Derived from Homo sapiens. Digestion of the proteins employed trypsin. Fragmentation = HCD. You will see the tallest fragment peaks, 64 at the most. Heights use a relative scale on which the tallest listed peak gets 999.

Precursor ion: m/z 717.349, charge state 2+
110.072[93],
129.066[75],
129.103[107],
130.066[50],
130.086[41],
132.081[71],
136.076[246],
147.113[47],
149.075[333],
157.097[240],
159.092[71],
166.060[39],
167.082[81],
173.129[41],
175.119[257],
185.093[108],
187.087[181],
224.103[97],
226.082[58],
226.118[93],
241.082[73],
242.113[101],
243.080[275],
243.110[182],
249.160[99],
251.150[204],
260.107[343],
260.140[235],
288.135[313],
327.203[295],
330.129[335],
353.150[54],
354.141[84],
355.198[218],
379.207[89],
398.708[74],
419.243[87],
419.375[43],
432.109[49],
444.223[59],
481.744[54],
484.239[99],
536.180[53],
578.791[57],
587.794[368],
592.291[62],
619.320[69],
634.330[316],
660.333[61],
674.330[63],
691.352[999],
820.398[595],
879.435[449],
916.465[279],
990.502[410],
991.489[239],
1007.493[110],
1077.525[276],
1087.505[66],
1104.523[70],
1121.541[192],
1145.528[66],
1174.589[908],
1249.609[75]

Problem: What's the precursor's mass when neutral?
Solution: Multiplying (m/z − 1.00728) by 2 gives a neutral mass of 1432.683 Da.

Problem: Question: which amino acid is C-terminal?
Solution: That is arginine (R).

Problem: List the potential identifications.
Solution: MQPSGLEGPGTFGR
Match confidence: confident

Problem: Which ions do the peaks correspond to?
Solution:
  691.352 y7
  1174.589 y12
  820.398 y8
  990.502 y10
  587.794 y12^2
  260.107 b2
  634.330 y6
  916.465 y9-17
  1077.525 y11
  243.080 b2-17
  175.119 y1
  157.097 PS-28 internal
  355.198 PSGL internal
  185.093 PS internal
  242.113 PSG internal
  484.239 PSGLE internal
  224.103 PSG-18 internal
  226.118 QP internal
  379.207 y3
  167.082 PS-18 internal
  674.330 y7-17
  578.791 y12-18^2

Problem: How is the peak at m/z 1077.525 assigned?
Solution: For m/z 1077.525, the assignment is y11: the last 11 residues (SGLEGPGTFGR), charge 1+.

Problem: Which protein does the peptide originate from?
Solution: Dipeptidase 2 (DPEP2, Q9H4A9), residues 1 to 14.

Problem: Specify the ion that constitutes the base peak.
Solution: m/z 691.352 is identified as y7, representing the last 7 residues (GPGTFGR), charge 1+.